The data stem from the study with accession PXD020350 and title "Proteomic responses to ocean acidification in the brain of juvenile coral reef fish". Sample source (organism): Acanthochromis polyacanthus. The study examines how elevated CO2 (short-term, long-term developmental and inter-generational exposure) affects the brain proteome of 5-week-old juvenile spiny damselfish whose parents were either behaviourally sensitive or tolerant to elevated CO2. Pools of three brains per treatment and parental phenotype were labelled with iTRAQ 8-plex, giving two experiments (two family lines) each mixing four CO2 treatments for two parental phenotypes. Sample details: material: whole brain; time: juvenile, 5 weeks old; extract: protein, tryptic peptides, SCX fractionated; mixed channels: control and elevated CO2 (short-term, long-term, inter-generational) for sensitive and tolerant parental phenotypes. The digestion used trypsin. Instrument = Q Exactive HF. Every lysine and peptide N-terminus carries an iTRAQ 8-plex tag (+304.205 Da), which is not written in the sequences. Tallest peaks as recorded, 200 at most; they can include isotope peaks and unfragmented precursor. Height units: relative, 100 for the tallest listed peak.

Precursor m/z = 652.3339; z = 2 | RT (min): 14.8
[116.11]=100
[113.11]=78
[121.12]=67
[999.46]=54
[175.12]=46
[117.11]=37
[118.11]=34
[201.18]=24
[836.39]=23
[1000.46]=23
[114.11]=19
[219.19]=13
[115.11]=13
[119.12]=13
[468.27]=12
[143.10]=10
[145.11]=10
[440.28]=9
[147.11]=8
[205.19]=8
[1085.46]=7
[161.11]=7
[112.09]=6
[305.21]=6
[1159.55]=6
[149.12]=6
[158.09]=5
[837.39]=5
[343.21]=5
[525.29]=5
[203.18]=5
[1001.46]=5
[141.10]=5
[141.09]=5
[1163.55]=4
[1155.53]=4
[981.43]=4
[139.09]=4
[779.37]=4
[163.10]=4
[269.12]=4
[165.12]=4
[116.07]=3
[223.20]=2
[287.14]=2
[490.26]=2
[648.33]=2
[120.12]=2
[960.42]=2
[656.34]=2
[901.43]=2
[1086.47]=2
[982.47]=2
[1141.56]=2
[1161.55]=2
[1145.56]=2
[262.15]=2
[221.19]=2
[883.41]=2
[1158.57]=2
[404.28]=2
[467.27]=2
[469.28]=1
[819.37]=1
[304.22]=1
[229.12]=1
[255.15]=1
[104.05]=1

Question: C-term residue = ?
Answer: That is arginine (R).

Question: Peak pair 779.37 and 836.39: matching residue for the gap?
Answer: For a gap of 57.02, the match is glycine (G), with residue mass 57.02.

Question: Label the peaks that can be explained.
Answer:
* 175.12 = y1 +R
* 490.26 = y4 +SVE
* 648.33 = y6 +GT
* 779.37 = y7 +M
* 836.39 = y8 +G
* 468.27 = b1 +Y
* 525.29 = b2 +G
* 656.34 = b3 +M
* 901.43 = b6 +GTS
* 158.09 = y1-NH3
* 287.14 = y2-NH3
* 819.37 = y8-NH3
* 883.41 = b6-H2O
* 440.28 = a1
* 104.05 = Imm-M
* 112.09 = Imm-R-NH3
* 113.11 = reporter
* 114.11 = reporter
* 115.11 = reporter
* 116.11 = reporter
* 117.11 = reporter
* 118.11 = reporter
* 119.12 = reporter
* 120.12 = reporter
* 121.12 = reporter
* 837.39 = y8 iso1

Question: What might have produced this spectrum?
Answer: YGMGTSVER
How sure: 0.99